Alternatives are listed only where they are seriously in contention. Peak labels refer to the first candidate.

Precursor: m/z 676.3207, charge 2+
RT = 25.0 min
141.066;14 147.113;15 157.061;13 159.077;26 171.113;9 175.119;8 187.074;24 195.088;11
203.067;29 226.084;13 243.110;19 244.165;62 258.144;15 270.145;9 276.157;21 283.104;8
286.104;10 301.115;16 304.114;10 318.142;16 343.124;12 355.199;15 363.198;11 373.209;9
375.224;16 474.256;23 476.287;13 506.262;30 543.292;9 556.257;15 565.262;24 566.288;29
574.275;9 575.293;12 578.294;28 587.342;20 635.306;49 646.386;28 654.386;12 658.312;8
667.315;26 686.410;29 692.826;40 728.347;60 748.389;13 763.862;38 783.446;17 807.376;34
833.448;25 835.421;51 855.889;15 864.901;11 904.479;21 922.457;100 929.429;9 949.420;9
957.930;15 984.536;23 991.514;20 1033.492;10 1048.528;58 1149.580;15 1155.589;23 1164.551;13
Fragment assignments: {"147.113": "y1", "203.067": "b2", "244.165": "y2", "286.104": "b3-H2O", "304.114": "b3", "343.124": "b4-H2O", "355.199": "y3-H2O", "373.209": "y3", "474.256": "y4", "543.292": "y11-CH4SO^2", "566.288": "y11-H2O^2", "575.293": "y11^2", "587.342": "y5", "667.315": "prec-H2O^2", "686.410": "y6", "833.448": "y7", "904.479": "y8", "984.536": "y10-CH4SO", "991.514": "y9", "1048.528": "y10", "1149.580": "y11"}
Possible identities:
1) SDTGSAM[+15.9949]VLTEPK (confidence 99%)
Modifications: oxidation on M7 | Elemental formula: C55H94N14O23S | Calculated mass: 1350.6337 Da | Precursor error: -5.1 ppm | Precursor neutral mass: 1350.627 Da

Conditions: The specimen is from Arabidopsis thaliana. Affinity purification coupled to mass spectrometry in Arabidopsis cell suspension cultures was used to define the composition of the outer kinetochore KMN complex in plants. DSN1, CSM1 (N- and C-terminal GSrhino fusions) and KNL1 (N-terminal fusion) served as baits, each purified in triplicate. Interactors were filtered against a large control AP-MS dataset of non-related baits. The sample: material: cell suspension culture; extract: GSrhino affinity purification, on-bead digest. Proteolysis: trypsin. Mass spectrometer: Q Exactive.